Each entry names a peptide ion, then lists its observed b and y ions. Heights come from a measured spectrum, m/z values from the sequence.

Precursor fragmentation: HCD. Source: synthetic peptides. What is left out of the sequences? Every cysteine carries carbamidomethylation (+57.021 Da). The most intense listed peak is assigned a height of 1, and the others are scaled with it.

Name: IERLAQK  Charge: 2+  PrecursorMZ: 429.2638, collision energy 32
147.113 1.000 "y1";
243.134 0.123 "b2";
308.200 0.113 "y5(2+)";
346.208 0.044 "y3";
372.722 0.046 "y6(2+)";
399.235 0.275 "b3";
459.293 0.035 "y4";
512.319 0.159 "b4";
583.356 0.791 "b5";
615.394 0.272 "y5";
711.415 0.910 "b6";
744.436 0.436 "y6"

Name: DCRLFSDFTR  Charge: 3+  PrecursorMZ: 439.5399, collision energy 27
175.119 0.086 "y1";
212.121 0.050 "y3(2+)";
216.587 0.083 "b3(2+)";
273.129 0.037 "b4(2+)";
276.065 0.029 "b2";
276.167 0.233 "y2";
313.151 0.028 "y5(2+)";
346.663 0.013 "b5(2+)";
390.179 0.039 "b6(2+)";
423.235 0.623 "y3";
432.166 0.381 "b3";
521.277 0.241 "y8(2+)";
538.262 0.484 "y4";
545.250 0.547 "b4";
601.293 0.104 "y9(2+)";
625.294 1.000 "y5";
692.318 0.193 "b5";
772.362 0.133 "y6";
779.350 0.057 "b6";
894.377 0.071 "b7"

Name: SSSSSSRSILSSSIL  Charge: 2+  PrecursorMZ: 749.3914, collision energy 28
132.102 0.065 "y1";
175.071 0.174 "b2";
245.186 0.452 "y2";
262.103 0.064 "b3";
332.218 0.050 "y3";
349.135 0.022 "b4";
419.250 0.034 "y4";
440.212 0.097 "b9(2+)";
496.754 0.364 "b10(2+)";
506.282 0.048 "y5";
540.270 0.425 "b11(2+)";
583.786 0.084 "b12(2+)";
619.366 0.048 "y6";
627.302 0.079 "b13(2+)";
662.359 0.051 "y13(2+)";
679.301 0.109 "b7";
683.844 0.039 "b14(2+)";
766.333 0.112 "b8";
879.417 0.666 "b9";
992.501 0.945 "b10";
1079.533 0.372 "b11";
1166.565 0.276 "b12";
1253.597 1.000 "b13";
1323.711 0.045 "y13";
1366.681 0.115 "b14"

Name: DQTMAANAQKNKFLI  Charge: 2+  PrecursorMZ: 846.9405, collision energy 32
132.102 0.032 "y1";
244.093 1.000 "b2";
245.186 0.102 "y2";
345.140 0.766 "b3";
476.181 0.091 "b4";
520.349 0.061 "y4";
547.218 0.134 "b5";
618.255 0.065 "b6";
634.392 0.057 "y5";
674.874 0.036 "y12(2+)";
724.851 0.211 "b13(2+)";
762.487 0.091 "y6";
781.393 0.079 "b14(2+)";
789.427 0.029 "y14(2+)";
803.335 0.058 "b8";
890.546 0.039 "y7";
961.583 0.071 "y8";
1075.626 0.053 "y9";
1146.663 0.120 "y10";
1173.532 0.039 "b11";
1217.700 0.152 "y11";
1301.627 0.044 "b12";
1348.741 0.032 "y12";
1449.788 0.033 "y13"

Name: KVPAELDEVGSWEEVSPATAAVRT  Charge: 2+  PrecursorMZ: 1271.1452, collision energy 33
276.167 0.169 "y2";
375.235 0.130 "y3";
446.272 0.151 "y4";
517.309 0.252 "y5";
618.357 0.133 "y6";
638.387 0.154 "b6";
753.414 0.143 "b7";
786.447 1.000 "y8";
873.479 0.917 "y9";
972.547 0.235 "y10";
981.525 0.325 "b9";
1101.590 0.428 "y11";
1157.563 0.394 "y22(2+)";
1230.632 0.388 "y12";
1416.712 0.252 "y13";
1560.765 0.232 "y15"

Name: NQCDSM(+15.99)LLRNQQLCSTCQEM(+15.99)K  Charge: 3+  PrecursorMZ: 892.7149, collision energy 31
147.113 0.126 "y1";
243.109 1.000 "b2";
294.148 0.254 "y2";
403.139 0.183 "b3";
551.249 0.134 "y4";
688.806 0.094 "b11(2+)";
711.280 0.142 "y5";
752.835 0.109 "b12(2+)";
812.328 0.176 "y6";
849.871 0.369 "y13(2+)";
899.360 0.511 "y7";
906.414 0.280 "y14(2+)";
962.956 0.264 "y15(2+)";
1059.390 0.579 "y8";
1079.989 0.170 "y17(2+)";
1137.503 0.159 "y18(2+)";
1172.474 0.365 "y9";
1217.518 0.487 "y19(2+)";
1376.604 0.126 "b11"

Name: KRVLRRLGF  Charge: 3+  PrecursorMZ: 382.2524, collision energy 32
166.086 1.000 "y1";
223.108 0.457 "y2";
285.203 0.149 "b2";
327.232 0.480 "b5(2+)";
384.272 0.421 "b3";
430.777 0.601 "y7(2+)";
492.293 0.293 "y4"